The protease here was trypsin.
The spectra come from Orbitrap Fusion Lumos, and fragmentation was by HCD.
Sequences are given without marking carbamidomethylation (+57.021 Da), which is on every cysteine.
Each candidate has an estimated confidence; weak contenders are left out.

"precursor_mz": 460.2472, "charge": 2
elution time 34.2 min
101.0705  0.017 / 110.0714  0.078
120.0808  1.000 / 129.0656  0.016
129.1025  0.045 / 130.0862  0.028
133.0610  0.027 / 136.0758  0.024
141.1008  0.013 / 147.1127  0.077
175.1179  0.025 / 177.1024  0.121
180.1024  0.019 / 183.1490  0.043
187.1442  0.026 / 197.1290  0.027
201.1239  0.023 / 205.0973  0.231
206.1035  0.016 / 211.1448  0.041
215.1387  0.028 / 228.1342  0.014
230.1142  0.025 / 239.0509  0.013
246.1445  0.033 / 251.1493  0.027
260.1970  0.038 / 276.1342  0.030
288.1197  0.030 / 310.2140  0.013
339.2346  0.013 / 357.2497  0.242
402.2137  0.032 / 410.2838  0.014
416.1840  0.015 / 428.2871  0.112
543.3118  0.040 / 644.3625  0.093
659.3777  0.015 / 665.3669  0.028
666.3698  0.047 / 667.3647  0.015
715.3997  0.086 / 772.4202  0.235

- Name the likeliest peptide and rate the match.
  FGATDAPLK (high, 99%)

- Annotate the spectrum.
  [(101.0705, "internal-GA-CO"), (120.0808, "Imm-F"), (129.0656, "internal-GA"), (129.1025, "y1-H2O"), (130.0862, "y1-NH3"), (147.1127, "y1"), (177.1024, "a2"), (183.1490, "internal-PL-CO"), (205.0973, "b2"), (211.1448, "internal-PL"), (230.1142, "internal-GAT"), (260.1970, "y2"), (276.1342, "b3"), (288.1197, "internal-ATD"), (357.2497, "y3"), (428.2871, "y4"), (543.3118, "y5"), (644.3625, "y6"), (715.3997, "y7"), (772.4202, "y8")]

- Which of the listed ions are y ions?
  y1, y2, y3, y4, y5, y6, y7 and y8.

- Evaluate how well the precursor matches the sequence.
  Error -1.3 ppm vs. calculated m/z 460.2478.

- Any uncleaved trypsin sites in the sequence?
  Zero.